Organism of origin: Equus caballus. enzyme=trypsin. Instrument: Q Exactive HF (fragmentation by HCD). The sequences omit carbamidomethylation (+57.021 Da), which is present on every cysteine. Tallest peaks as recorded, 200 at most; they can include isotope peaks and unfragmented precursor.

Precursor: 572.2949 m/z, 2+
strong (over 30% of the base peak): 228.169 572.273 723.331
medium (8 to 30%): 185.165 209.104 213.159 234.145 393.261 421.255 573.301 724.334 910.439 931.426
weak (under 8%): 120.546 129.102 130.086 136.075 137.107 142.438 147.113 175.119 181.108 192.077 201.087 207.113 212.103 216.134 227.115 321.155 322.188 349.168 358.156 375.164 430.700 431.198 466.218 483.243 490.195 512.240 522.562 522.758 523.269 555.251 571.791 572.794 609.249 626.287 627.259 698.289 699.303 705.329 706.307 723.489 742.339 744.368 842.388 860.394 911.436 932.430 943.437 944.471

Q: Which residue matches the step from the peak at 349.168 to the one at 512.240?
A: The separation is 163.072, consistent with tyrosine (Y) at residue mass 163.063.

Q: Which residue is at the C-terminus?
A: K = lysine.

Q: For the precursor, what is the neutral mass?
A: 1142.575 Da = 2 × (m/z − 1.00728).

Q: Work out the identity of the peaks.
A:
129.102: y1-18
130.086: y1-17
136.075: imm Y
147.113: y1
181.108: int AH-28
185.165: a2
209.104: int AH
212.103: int PN
213.159: b2
216.134: y2-18
234.145: y2
322.188: int IAH
349.168: y3
375.164: int PNY
393.261: a4
421.255: b4
430.700: y7^2
431.198: y7^2 M+1
466.218: y8^2
490.195: int PNYD
512.240: y4
522.758: y9^2
609.249: y5-17
706.307: y6-17
723.331: y6
724.334: y6 M+1
842.388: y7-18
860.394: y7
910.439: b8
911.436: b8 M+1
931.426: y8
932.430: y8 M+1

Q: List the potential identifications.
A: VIAHPNYDSK
Confidence: 99%

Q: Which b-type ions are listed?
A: b2, b4 and b8.

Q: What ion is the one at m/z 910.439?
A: The peak at m/z 910.439 belongs to b8, i.e. the first 8 residues (VIAHPNYD), charge 1+.

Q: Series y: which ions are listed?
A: y1, y2, y3, y4, y6, y7, y8 and y9.

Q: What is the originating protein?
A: Transmembrane serine protease 2 (TMPRSS2, A0A9L0T1K7), residues 329 to 338.